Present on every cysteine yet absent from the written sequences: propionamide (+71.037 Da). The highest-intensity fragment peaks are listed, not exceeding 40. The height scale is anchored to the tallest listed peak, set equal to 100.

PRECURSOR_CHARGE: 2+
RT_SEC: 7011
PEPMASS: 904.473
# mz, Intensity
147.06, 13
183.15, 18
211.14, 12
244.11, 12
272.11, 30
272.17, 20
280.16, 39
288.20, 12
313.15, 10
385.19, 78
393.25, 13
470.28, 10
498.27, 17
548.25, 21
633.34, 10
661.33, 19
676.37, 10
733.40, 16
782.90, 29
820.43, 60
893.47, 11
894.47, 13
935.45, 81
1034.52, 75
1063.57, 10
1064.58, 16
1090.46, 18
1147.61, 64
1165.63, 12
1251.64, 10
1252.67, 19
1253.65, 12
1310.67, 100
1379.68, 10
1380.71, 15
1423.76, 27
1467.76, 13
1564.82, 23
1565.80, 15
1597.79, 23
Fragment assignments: 272.17 -> y2 +PR, 676.37 -> y6, 733.40 -> y7 +G, 820.43 -> y8 +S, 935.45 -> y9 +D, 1034.52 -> y10 +V, 1147.61 -> y11 +L, 1310.67 -> y12 +Y, 1423.76 -> y13 +I, 1597.79 -> y14 +C, 211.14 -> b2 +LP, 385.19 -> b3 +C, 498.27 -> b4 +I, 661.33 -> b5 +Y, 183.15 -> a2, 470.28 -> a4, 633.34 -> a5, 244.11 -> PC-CO internal, 272.11 -> PC internal, 548.25 -> PCIY internal
Call: LPCIYLVDSGGAYLPR
Posterior probability: 0.99
Modifications: only the fixed ones
Calculated monoisotopic mass: 1806.9338 Da
Bonds covered: 10 of 15
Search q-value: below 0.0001
Source protein: Methylcrotonoyl-CoA carboxylase beta chain, mitochondrial (MCCC2, Q9HCC0)
Residues: 165-180
Order not fixed by the main ion series: L1-P2, G11-L14, P15-R16

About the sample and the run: Species sampled: Homo sapiens. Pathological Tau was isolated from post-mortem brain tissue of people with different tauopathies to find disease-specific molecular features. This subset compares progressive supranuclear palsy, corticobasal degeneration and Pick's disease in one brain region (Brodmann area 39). The sample: material: brain tissue, Brodmann area 39; extract: sarkosyl-insoluble fraction; clinical group: progressive supranuclear palsy. The peptides come from proteins digested with trypsin. Spectra from Q Exactive HF, fragmentation method HCD.